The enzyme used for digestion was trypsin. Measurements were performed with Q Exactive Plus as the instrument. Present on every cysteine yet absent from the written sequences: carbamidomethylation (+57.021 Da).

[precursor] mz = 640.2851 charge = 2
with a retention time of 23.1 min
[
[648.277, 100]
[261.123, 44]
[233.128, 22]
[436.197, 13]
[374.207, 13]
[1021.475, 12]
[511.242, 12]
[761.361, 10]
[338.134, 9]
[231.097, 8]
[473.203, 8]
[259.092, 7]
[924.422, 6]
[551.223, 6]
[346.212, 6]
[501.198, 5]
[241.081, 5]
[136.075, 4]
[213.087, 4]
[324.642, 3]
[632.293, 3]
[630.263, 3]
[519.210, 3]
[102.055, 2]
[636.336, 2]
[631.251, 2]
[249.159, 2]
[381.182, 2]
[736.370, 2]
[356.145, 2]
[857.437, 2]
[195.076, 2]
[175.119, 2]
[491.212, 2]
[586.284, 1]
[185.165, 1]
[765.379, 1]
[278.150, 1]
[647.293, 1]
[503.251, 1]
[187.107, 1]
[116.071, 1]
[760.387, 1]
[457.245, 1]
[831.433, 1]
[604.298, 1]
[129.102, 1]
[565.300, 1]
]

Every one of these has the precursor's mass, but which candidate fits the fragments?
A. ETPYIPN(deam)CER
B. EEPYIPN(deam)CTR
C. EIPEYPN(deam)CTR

B (EEPYIPN(deam)CTR). Matches (b and y ions) = 4 for A, 14 for B and 6 for C.

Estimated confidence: very strong, 99%
Interpreted peaks: a1 = 102.055, imm(Y) = 136.075, y1 = 175.119, int(PN(deam)) = 213.087, a2 = 231.097, int(PY-28) = 233.128, b2-18 = 241.081, b2 = 259.092, int(PY) = 261.123, y5^2+ = 324.642, b3-18 = 338.134, b3 = 356.145, int(PYI) = 374.207, y6^2+ = 381.182, y3 = 436.197, a4 = 491.212, b4-18 = 501.198, int(EPYI) = 503.251, y8^2+ = 511.242, b4 = 519.210, y4 = 551.223, int(PYIPN(deam)) = 586.284, a5 = 604.298, y5-18 = 630.263, y5-17 = 631.251, b5 = 632.293, y5 = 648.277, y6 = 761.361, y7 = 924.422, y8 = 1021.475